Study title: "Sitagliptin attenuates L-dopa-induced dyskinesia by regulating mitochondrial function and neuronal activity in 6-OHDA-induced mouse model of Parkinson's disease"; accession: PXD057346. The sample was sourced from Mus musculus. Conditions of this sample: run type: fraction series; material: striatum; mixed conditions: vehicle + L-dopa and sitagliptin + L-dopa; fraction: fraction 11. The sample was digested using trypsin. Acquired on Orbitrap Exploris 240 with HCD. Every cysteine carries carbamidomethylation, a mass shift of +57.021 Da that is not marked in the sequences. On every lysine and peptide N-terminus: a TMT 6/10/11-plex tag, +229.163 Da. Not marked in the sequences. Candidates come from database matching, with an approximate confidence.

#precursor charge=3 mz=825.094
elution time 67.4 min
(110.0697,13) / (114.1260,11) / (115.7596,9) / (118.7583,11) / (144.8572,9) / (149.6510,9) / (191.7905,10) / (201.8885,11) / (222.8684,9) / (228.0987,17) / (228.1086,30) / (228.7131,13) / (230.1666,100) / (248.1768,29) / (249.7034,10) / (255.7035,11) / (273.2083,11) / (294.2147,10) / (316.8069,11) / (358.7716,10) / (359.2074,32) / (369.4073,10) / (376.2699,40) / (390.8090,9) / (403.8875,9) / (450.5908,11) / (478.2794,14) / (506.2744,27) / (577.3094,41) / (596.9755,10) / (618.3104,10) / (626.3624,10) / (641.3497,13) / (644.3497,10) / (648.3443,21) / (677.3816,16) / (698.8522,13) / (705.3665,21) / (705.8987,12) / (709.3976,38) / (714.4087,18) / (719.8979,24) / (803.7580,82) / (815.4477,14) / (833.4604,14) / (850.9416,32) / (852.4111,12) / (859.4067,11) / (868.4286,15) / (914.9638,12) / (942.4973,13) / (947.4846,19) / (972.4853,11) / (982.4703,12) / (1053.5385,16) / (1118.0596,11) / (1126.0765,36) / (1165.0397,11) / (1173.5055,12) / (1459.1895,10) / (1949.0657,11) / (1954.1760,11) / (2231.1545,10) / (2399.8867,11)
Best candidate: EFAAGYNVKFDM(+15.99)YSK
Reliability: firm, 99%
Modifications: oxidation on M12
Molecular formula: C106[13C]12H176N21[15N]3O31S
Calculated monoisotopic mass: 2472.2968 Da
Matched intensity: 45%
Backbone bonds with an ion: 11 of 14
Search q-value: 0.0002
Precursor neutral mass: 2472.260 Da
Residues whose order the peaks leave open: V8-K9, F10-D11, Y13-S14
Fragment annotation: 230.1666 is whole tag, 803.7580 is p-CH4SO+++, 577.3094 is b3, 376.2699 is y1, 709.3976 is y4-CH4SO, 359.2074 is b1, 850.9416 is b11++, 506.2744 is b2, 719.8979 is b9++, 648.3443 is b4, 705.3665 is b5, 868.4286 is b6, 478.2794 is a2, 982.4703 is b7, 626.3624 is y3